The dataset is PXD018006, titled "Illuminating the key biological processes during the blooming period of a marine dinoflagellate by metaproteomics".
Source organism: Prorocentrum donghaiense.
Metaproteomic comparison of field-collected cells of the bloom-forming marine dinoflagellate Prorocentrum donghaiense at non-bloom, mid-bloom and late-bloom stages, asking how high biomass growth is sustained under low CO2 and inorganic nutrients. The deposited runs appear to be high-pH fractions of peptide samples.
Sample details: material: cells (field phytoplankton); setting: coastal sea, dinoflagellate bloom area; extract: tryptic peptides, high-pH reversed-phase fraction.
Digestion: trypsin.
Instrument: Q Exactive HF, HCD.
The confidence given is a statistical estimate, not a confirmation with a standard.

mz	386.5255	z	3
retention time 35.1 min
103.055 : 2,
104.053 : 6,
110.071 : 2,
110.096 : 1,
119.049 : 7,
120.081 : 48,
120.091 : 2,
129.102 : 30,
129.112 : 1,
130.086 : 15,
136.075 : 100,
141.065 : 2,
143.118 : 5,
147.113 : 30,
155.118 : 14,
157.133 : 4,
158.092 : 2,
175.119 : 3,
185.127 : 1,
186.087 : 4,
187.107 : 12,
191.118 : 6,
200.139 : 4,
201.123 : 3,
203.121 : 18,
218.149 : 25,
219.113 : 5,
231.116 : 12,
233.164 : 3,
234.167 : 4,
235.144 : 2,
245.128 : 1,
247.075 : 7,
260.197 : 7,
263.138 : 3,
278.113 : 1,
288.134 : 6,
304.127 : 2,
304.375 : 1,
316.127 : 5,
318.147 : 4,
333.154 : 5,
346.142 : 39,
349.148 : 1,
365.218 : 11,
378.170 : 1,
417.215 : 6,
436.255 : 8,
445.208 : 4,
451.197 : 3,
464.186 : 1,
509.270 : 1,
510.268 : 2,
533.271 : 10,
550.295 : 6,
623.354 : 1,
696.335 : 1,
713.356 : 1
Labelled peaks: immonium Y = 136.075; immonium F = 120.081; b3 = 346.142; y1-H2O = 129.102; y1 = 147.113; y2 = 218.149; a2 = 203.121; y1-NH3 = 130.086; b2 = 231.116; y3 = 365.218; y5-NH3 = 533.271; y4 = 436.255; internal-MD = 247.075; immonium M = 104.053; y5 = 550.295; a4 = 417.215; internal-AF-CO = 191.118; internal-AF = 219.113; internal-NAF = 333.154; y2-H2O = 200.139; a3 = 318.147; b4 = 445.208; internal-NA = 186.087; y2-NH3 = 201.123; internal-VY = 263.138; internal-NA-CO = 158.092; internal-VY-CO = 235.144; internal-YN = 278.113; internal-YNA = 349.148; y6-NH3 = 696.335; y6 = 713.356
Proposed peptide: VMDVYNAFAK
Confidence: 99%
PTMs: none | Molecular formula: C53H80N12O15S | Cleavages seen: 8 of 9 | Protein: Peridinin-chlorophyll a-binding protein (PCP, A0A2U8YM09) | Precursor neutral mass: 1156.555 Da | Order not shown by the fragments: V1-M2